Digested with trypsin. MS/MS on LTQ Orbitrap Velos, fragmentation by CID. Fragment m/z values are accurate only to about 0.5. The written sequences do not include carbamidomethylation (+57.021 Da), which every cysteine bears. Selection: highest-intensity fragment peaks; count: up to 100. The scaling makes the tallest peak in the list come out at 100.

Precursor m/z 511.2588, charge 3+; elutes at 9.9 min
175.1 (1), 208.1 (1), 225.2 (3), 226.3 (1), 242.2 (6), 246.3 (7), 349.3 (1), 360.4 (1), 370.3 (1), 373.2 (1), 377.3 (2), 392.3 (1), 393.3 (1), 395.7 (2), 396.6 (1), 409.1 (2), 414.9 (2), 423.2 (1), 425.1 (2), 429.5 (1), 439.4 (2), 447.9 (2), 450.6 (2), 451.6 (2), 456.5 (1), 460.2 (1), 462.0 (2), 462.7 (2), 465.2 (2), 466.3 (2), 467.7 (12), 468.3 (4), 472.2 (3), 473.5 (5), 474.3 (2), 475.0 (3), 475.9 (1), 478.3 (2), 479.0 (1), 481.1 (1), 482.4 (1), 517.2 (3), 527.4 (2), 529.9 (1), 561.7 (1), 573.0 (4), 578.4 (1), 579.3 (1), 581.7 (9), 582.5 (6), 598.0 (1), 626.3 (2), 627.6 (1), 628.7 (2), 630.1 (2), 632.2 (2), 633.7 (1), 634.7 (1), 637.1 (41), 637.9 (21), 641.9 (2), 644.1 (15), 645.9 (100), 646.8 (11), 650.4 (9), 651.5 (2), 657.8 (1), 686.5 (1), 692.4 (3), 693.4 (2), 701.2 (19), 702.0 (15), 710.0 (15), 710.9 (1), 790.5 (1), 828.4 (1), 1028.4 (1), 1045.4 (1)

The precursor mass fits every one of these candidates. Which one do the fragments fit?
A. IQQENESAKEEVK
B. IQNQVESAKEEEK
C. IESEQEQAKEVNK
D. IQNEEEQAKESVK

The peptide is IQQENESAKEEVK (A).

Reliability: 99%
Ions assigned:
- 246.3: y2
- 395.7: y7++
- 517.2: y9++
- 581.7: y10++
- 645.9: y11++
- 710.0: y12++
- 242.2: b2
- 644.1: b11++
- 573.0: y10-H2O++
- 637.1: y11-H2O++
- 467.7: y12-H2O+++
- 225.2: b2-NH3
- 701.2: y12-H2O++ or y12-NH3++